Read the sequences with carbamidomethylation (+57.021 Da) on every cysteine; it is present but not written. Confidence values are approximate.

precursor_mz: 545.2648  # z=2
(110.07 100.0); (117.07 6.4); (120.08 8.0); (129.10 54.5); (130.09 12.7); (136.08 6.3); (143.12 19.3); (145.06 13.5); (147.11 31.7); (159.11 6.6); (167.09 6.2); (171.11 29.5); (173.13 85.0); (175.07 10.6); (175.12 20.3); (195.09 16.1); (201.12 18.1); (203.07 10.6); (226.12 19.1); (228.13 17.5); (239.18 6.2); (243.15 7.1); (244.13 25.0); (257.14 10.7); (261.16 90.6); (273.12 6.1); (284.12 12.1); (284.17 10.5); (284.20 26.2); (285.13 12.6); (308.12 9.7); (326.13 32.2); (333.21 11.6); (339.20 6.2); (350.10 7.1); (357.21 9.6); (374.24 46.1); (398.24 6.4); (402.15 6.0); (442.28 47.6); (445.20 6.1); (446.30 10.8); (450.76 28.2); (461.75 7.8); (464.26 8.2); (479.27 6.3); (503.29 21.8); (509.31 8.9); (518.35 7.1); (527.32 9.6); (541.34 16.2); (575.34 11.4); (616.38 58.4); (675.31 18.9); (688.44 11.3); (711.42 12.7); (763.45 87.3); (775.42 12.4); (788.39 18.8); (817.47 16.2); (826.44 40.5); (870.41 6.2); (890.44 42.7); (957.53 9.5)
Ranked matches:
1) DSVIDEFHK, probability 0.99
Modifications: none
Error: +1.1 ppm
Share of listed intensity explained: 21%
Bonds covered: 5 of 8
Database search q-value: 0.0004
Protein: Flagellar motor switch protein FliG (fliG, A0A857DLA4)
Protein positions: 55-63
Taxon: Dehalobacter restrictus
Precursor neutral mass: 1088.515 Da
Residues the ladder does not order: D1-S2, D5-F7
Fragment assignments:
immonium H	110.07
immonium F	120.08
y1-18	129.10
y1-17	130.09
y1	147.11
a2	175.07
b2	203.07
b3-18	284.12
y2	284.17
y5	675.31
y6	788.39
Apparently also in the isolation window: MGHFLTNIR, 2+, precursor 544.79. Ions: y1 175.12, b3 326.13, y4 503.29, y5 616.38, y6 763.45, y8 957.53

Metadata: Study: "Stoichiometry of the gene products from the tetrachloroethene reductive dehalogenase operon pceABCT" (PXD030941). This sample is of Dehalobacter restrictus origin. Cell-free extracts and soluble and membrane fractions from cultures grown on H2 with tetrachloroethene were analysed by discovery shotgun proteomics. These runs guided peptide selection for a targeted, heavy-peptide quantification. Cleaved with trypsin. Spectra from Orbitrap Exploris 480, fragmentation method HCD.